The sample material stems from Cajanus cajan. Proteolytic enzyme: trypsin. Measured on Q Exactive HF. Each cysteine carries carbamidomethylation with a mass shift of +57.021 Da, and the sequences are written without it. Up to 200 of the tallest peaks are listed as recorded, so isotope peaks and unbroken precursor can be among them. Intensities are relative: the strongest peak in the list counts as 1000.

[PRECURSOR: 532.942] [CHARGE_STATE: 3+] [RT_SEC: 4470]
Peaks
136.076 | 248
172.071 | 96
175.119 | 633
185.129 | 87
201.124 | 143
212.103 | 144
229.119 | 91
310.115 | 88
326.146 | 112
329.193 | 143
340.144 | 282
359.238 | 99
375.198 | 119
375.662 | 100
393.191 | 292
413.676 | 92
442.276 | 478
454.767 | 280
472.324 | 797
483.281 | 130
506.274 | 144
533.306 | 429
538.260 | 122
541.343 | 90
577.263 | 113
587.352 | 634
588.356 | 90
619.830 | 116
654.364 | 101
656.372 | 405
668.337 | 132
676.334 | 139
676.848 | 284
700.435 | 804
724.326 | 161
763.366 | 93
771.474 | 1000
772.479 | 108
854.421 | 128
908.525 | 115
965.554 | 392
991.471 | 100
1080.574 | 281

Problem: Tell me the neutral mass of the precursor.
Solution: (m/z − 1.00728) × 3 = 1595.804 Da.

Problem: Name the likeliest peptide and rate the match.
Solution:
1. FPNGTN(deam)GHALDILAR (98%)

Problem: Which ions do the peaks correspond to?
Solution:
  771.474 y7
  700.435 y6
  472.324 y4
  587.352 y5
  175.119 y1
  965.554 y9
  676.848 y13++
  1080.574 y10
  454.767 y8++
  212.103 int. PN
  201.124 int. LD-CO
  676.334 b13++
  668.337 y13-NH3++
  483.281 y9++
  619.830 y12++
  908.525 y8
  772.479 y7 isotope
  359.238 y3
  172.071 int. NG
  413.676 b8++
  229.119 int. LD
  588.356 y5 isotope
  310.115 int. N(deam)GH
  185.129 int. AL